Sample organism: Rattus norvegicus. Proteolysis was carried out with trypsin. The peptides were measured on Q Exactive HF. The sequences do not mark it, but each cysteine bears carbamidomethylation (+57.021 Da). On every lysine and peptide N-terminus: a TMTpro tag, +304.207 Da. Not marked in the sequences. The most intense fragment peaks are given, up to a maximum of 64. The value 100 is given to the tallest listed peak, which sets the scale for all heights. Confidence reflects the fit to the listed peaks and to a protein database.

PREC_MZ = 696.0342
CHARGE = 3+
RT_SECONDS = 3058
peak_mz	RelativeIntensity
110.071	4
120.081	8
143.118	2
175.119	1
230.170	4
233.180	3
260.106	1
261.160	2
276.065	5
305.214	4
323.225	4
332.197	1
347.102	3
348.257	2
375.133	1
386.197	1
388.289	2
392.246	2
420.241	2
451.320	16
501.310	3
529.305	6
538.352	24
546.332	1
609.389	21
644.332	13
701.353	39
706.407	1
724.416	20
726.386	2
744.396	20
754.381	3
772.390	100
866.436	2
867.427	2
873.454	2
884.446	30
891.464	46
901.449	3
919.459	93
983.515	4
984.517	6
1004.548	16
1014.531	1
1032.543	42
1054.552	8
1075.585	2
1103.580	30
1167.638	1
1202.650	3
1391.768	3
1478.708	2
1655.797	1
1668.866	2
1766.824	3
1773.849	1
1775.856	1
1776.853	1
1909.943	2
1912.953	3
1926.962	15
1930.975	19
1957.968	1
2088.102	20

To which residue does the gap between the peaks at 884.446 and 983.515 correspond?
The two peaks differ by 99.069; this matches valine (V), residue mass 99.068.

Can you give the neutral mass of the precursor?
By the relation M = (m/z − 1.00728) × 3, M is 2085.081 Da.

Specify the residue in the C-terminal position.
K (lysine).

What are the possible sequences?
SHDGAFLAVCDASK - 0.99

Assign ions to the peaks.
{"451.320": "y1", "538.352": "y2", "609.389": "y3", "724.416": "y4", "884.446": "y5", "983.515": "y6", "1054.552": "y7", "1167.638": "y8", "392.246": "b1", "529.305": "b2", "644.332": "b3", "701.353": "b4", "772.390": "b5", "919.459": "b6", "1032.543": "b7", "1103.580": "b8", "1202.650": "b9", "706.407": "y4-H2O", "866.436": "y5-H2O", "867.427": "y5-NH3", "754.381": "b5-H2O", "901.449": "b6-H2O", "1014.531": "b7-H2O", "501.310": "a2", "744.396": "a5", "891.464": "a6", "1004.548": "a7", "1075.585": "a8", "260.106": "int VC", "261.160": "int FL", "276.065": "int CD", "332.197": "int AFL", "347.102": "int CDA", "375.133": "int VCD", "110.071": "Imm-H", "120.081": "Imm-F", "305.214": "intact tag"}

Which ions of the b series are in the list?
b1, b2, b3, b4, b5, b6, b7, b8 and b9.

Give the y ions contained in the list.
y1, y2, y3, y4, y5, y6, y7 and y8.